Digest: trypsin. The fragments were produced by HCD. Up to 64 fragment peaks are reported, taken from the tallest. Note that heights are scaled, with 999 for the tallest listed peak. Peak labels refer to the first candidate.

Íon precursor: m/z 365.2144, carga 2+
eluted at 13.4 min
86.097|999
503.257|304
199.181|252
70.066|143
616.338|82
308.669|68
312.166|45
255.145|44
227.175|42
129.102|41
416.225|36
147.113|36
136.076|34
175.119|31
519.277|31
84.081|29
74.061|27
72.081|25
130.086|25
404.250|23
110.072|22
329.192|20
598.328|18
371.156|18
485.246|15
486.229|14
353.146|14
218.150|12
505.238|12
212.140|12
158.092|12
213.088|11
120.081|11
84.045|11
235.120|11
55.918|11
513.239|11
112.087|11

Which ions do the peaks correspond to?
70.066 → P immonium
86.097 → L/I immonium
112.087 → R-NH3 immonium
158.092 → y1-NH3
175.119 → y1
199.181 → a2
227.175 → b2
255.145 → y2-NH3
312.166 → y3-NH3
329.192 → y3
416.225 → y4
485.246 → y5-H2O
486.229 → y5-NH3
503.257 → y5
598.328 → y6-H2O
616.338 → y6

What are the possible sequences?
LLSSGPR
Confidence in the match: 90%
Also possible: none in contention

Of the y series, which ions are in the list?
y1, y3, y4, y5 and y6.

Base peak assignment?
The ion L/I immonium accounts for m/z 86.097: the immonium ion of leucine or isoleucine.

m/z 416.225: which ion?
m/z 416.225 corresponds to y4, i.e. the last 4 residues (SGPR), charge 1+.

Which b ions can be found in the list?
b2.